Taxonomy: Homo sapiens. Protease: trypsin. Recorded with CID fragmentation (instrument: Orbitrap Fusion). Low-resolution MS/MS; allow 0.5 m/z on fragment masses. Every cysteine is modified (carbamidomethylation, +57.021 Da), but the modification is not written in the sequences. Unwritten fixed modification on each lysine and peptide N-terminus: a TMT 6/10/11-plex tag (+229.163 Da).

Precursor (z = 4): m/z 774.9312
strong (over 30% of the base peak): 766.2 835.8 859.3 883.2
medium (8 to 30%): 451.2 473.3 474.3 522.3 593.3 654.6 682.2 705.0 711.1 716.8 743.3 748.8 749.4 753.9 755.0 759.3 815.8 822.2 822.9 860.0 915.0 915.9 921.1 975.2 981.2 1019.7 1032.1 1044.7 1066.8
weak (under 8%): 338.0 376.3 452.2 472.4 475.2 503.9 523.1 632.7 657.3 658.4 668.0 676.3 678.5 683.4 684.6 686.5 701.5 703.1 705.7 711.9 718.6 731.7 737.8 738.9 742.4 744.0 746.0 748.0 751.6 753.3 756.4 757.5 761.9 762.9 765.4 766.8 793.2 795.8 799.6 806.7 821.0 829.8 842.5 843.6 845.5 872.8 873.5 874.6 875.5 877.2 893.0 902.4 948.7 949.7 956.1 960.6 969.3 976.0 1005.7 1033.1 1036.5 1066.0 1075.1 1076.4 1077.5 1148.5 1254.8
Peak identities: 338.0 y2, 451.2 y3, 522.3 y4, 593.3 y5, 975.2 y18++, 1148.5 b9, 716.8 b12++, 766.2 b13++, 822.9 b14++, 981.2 b17++, 860.0 y16-H2O++, 835.8 y7 or b22+++, 523.1 y4 isotope
Best match: VAVAIPN[Deamidated]RPPDAVLTDTTSLNQAALYR
Assignment confidence: 0.60
Not ruled out: VAVAIPNRPPDAVLTDTTSLNQAALYR via the M+1 peak, 0.10; VAVAIPNRPPDAVLTDTTSLNQ[Deamidated]AALYR, 0.05
Neutral mass: 3095.696 Da